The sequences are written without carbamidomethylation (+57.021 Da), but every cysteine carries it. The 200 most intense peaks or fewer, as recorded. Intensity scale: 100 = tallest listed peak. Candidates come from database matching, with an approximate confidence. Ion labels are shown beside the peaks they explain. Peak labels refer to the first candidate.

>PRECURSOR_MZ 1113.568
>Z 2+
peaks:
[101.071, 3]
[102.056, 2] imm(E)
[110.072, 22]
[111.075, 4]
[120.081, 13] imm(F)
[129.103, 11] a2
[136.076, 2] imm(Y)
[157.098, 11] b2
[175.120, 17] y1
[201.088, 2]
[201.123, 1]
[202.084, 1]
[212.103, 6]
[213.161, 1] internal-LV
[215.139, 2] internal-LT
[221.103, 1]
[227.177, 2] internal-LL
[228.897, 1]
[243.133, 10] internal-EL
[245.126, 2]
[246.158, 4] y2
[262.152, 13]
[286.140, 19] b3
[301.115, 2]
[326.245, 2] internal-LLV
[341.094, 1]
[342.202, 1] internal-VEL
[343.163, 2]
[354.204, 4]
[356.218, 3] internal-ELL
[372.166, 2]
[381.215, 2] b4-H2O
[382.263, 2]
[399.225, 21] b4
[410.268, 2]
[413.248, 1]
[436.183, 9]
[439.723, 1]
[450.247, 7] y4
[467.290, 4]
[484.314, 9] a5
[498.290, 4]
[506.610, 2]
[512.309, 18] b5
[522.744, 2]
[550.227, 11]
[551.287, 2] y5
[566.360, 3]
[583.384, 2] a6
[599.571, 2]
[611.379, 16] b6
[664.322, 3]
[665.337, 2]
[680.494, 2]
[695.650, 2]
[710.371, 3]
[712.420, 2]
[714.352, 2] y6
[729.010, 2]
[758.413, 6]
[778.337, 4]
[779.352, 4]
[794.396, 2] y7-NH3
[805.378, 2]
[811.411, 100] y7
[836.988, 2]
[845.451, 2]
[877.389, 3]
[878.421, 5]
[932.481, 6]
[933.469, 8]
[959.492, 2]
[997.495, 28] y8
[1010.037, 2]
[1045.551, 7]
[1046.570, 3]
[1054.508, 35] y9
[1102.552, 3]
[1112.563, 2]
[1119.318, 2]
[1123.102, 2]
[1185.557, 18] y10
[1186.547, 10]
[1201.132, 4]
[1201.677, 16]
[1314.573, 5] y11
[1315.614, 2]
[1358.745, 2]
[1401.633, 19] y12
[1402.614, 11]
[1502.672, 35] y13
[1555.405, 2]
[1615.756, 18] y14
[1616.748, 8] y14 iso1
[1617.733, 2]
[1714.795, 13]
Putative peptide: GVELLVLTSEMGWPYTGFAR (prob. 0.99)
Mods: none; Molecular formula: C103H156N24O29S; Intensity explained: 64%; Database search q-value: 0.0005; Neutral mass: 2225.121 Da; Order not shown by the fragments: G1-V2, G17-F18

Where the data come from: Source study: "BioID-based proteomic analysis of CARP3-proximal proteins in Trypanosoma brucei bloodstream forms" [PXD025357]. Origin (species): Trypanosoma brucei. Recorded for this sample: material: cells; time: bloodstream form. Proteins were cut into peptides with trypsin. The instrument was Q Exactive. Processing: isotope clusters collapsed and converted to charge 1; other peaks left as measured.